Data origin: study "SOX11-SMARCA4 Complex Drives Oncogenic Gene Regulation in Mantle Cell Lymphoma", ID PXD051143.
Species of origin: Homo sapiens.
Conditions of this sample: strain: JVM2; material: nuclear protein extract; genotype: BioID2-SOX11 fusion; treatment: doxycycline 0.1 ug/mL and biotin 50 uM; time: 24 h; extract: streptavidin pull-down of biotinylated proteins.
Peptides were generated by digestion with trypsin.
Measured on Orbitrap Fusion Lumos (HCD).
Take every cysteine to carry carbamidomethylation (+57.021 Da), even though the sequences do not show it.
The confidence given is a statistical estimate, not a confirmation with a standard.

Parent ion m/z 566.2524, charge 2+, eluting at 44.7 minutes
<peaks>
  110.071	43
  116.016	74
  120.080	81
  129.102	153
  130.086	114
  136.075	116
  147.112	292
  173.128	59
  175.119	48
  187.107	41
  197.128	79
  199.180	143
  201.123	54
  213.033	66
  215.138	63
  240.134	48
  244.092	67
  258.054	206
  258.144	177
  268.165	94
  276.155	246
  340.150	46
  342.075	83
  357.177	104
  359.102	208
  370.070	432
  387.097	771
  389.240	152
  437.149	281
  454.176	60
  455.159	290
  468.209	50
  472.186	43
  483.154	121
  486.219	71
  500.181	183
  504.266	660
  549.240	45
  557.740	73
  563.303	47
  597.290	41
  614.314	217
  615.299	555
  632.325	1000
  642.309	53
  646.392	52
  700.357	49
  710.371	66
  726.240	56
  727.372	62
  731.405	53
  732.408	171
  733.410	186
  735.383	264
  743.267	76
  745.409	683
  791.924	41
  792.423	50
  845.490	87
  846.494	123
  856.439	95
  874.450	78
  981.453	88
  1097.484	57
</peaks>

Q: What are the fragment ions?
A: 147.112 [y1], 276.155 [y2], 389.240 [y3], 504.266 [y4], 632.325 [y5], 745.409 [y6], 874.450 [y7], 258.054 [b2], 387.097 [b3], 500.181 [b4], 743.267 [b6], 129.102 [y1-H2O], 130.086 [y1-NH3], 258.144 [y2-H2O], 614.314 [y5-H2O], 615.299 [y5-NH3], 856.439 [y7-H2O], 370.070 [b3-NH3], 483.154 [b4-NH3], 726.240 [b6-NH3], 359.102 [a3], 472.186 [a4], 557.740 [prec-NH3^2], 244.092 [internal-QD], 340.150 [internal-N(-17.03)EL], 357.177 [internal-LQD], 468.209 [internal-N(-17.03)ELQ], 486.219 [internal-ELQD]

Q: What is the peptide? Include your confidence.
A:
- CN(-17.03)ELQDIEK, 0.90

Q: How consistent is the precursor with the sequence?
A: The calculated m/z comes out at 566.2530, for an error of -1.0 ppm.

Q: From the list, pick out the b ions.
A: b2, b3, b4 and b6.

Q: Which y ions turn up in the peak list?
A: y1, y2, y3, y4, y5, y6 and y7.